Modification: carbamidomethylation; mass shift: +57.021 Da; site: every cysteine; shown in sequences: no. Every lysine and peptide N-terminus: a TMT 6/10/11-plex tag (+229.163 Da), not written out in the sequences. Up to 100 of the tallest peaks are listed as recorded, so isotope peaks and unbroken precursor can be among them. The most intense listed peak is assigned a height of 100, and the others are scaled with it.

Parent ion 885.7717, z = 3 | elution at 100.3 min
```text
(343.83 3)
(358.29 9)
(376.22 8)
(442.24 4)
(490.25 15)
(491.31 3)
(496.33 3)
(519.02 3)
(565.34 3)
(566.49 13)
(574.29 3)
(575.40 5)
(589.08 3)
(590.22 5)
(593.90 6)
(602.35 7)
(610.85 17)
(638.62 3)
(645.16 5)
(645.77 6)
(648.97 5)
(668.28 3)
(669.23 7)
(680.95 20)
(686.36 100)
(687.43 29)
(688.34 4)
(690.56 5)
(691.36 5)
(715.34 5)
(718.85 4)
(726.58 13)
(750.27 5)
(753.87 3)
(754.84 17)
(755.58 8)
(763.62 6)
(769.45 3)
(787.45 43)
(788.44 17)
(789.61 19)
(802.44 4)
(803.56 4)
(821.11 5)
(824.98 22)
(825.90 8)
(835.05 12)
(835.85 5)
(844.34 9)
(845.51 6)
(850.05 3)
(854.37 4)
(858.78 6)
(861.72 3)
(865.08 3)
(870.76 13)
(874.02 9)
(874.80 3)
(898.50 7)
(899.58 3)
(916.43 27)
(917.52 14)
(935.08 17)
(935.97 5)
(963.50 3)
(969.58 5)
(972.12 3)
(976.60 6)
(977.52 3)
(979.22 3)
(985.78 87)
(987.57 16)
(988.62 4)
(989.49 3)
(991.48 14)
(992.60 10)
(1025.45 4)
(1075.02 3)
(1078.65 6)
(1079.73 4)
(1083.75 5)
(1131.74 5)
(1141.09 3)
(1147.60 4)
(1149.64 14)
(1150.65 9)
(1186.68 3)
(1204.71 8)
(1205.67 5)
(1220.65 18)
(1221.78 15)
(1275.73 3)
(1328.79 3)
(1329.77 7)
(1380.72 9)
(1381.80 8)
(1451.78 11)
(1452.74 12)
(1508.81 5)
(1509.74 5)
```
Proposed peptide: QPM(ox)LEFSAACAGCAETPVNK
Match probability: 99%
Modifications: oxidation on M3 | Error: +0.9 ppm | Source protein: Pyruvate:ferredoxin oxidoreductase (PAPYR_12211, A0ABQ8U3W5) | Location: 1527-1546 | Protein's organism: Paratrimastix pyriformis | Observed mass: 2654.293 Da | Order taken from the database: Q1-M3, P17-V18
Peak identities:
| m/z | ion |
|---|---|
| 358.29 | b1 or y1-18 |
| 376.22 | y1 |
| 490.25 | y2 |
| 491.31 | y2 M+1 |
| 602.35 | b3 |
| 610.85 | b9^2 |
| 686.36 | y4 |
| 687.43 | y4 M+1 |
| 715.34 | b4 |
| 726.58 | b11^2 |
| 753.87 | y12^2 |
| 754.84 | b12^2 |
| 769.45 | y5-18 |
| 787.45 | y5 |
| 788.44 | y5 M+1 |
| 789.61 | y13^2 |
| 835.05 | b13^2 |
| 844.34 | b5 |
| 845.51 | b5 M+1 |
| 870.76 | b14^2 |
| 916.43 | y6 |
| 917.52 | y6 M+1 |
| 935.08 | b15^2 |
| 969.58 | y7-18 |
| 985.78 | b16^2 |
| 987.57 | y7 |
| 988.62 | y7 M+1 |
| 991.48 | b6 |
| 992.60 | b6 M+1 |
| 1078.65 | b7 |
| 1079.73 | b7 M+1 |
| 1147.60 | y8 |
| 1149.64 | b8 or y19^2 |
| 1204.71 | y9 |
| 1205.67 | y9 M+1 |
| 1220.65 | b9 |
| 1221.78 | b9 M+1 |
| 1275.73 | y10 |
| 1380.72 | b10 |
| 1381.80 | b10 M+1 |
| 1451.78 | b11 |
| 1452.74 | b11 M+1 |
| 1508.81 | b12 |
| 1509.74 | b12 M+1 |

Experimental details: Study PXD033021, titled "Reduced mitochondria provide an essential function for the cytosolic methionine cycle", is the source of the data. Sample source (organism): Paratrimastix pyriformis. Experimental condition: material: cells; tmt channels: differential centrifugation subcellular fractions (LOPIT). Digestion enzyme: trypsin. These are CID spectra acquired on Orbitrap Fusion. Expect fragment mass errors of up to 0.5 m/z.